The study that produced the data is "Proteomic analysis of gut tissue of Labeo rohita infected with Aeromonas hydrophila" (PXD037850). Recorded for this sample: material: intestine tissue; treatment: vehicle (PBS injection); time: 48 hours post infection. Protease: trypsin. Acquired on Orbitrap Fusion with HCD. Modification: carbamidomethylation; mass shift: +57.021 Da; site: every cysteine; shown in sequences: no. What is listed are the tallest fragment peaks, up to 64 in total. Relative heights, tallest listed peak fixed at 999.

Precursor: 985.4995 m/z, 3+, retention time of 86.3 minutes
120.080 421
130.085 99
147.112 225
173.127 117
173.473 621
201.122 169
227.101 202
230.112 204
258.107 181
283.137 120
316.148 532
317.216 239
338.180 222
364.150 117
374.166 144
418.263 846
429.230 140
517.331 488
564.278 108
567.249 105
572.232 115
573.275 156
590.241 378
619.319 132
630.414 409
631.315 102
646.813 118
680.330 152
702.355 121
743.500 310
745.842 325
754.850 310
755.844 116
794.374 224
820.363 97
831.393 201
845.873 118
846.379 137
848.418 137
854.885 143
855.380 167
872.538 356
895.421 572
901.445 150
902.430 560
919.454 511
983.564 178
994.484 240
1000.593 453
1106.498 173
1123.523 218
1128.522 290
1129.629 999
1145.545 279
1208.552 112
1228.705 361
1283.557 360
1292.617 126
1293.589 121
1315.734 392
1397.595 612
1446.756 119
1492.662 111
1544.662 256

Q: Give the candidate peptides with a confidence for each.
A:
- QTAPIHAEAPEFTDMSVEQEILVTGIK (prob. 0.99)

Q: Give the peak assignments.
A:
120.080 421 imm(F)
130.085 99 y1-NH3
147.112 225 y1
173.127 117 ?
173.473 621 ?
201.122 169 y4-NH3²⁺
227.101 202 PE internal
230.112 204 b2
258.107 181 EQ internal
283.137 120 b3-H2O
316.148 532 SVE internal
317.216 239 y3
338.180 222 ?
364.150 117 FTD internal
374.166 144 PEF internal
418.263 846 y4
429.230 140 ?
517.331 488 y5
564.278 108 b11-H2O²⁺
567.249 105 ?
572.232 115 ?
573.275 156 b11²⁺
590.241 378 PEFTD internal
619.319 132 PIHAEA internal
630.414 409 y6
631.315 102 b6-NH3
646.813 118 b12²⁺
680.330 152 ?
702.355 121 b7-NH3
743.500 310 y7
745.842 325 b14-H2O²⁺
754.850 310 b14²⁺
755.844 116 ?
794.374 224 ?
820.363 97 b15²⁺
831.393 201 b8-NH3
845.873 118 ?
846.379 137 ?
848.418 137 b8
854.885 143 b16-H2O²⁺
855.380 167 b16-H2O²⁺ M+1
872.538 356 y8
895.421 572 ?
901.445 150 b9-H2O
902.430 560 b9-NH3
919.454 511 b9
983.564 178 y9-NH3
994.484 240 ?
1000.593 453 y9
1106.498 173 b20²⁺
1123.523 218 ?
1128.522 290 b11-NH3
1129.629 999 y10
1145.545 279 b11
1208.552 112 ?
1228.705 361 y11
1283.557 360 ?
1292.617 126 b12
1293.589 121 ?
1315.734 392 y12
1397.595 612 ?
1446.756 119 ?
1492.662 111 ?
1544.662 256 ?

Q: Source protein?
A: ATP synthase subunit beta (H4Q32_023731, A0ABQ8MC50), residues 217 to 243; number of other genes with the same peptide: 1.

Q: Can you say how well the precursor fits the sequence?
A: The calculated m/z equals 985.4987; accordingly, the error equals +0.8 ppm.

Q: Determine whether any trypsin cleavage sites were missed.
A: No, none.